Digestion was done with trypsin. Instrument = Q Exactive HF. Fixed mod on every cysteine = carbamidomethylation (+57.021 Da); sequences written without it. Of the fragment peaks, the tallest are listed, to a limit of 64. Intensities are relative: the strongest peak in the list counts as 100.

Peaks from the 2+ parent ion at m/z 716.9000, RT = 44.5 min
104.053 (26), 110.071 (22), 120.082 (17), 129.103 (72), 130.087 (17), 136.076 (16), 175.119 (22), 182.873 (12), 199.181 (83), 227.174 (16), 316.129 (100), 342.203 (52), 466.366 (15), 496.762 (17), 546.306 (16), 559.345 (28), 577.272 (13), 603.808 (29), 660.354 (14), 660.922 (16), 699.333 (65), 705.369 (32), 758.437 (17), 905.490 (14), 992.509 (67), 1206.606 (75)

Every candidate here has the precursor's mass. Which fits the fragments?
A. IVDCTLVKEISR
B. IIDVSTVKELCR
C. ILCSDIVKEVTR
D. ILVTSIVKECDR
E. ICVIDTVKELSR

B = IIDVSTVKELCR. b and y ion matches: 2 for A, 12 for B, 5 for C, 5 for D and 2 for E.

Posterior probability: 90%
Labelled peaks: 175.119 -> y1 | 199.181 -> a2 | 227.174 -> b2 | 342.203 -> b3 | 496.762 -> y8^2 | 546.306 -> y9^2 | 577.272 -> y4 | 603.808 -> y10^2 | 660.354 -> y11^2 | 705.369 -> y5 | 905.490 -> y7 | 992.509 -> y8 | 1206.606 -> y10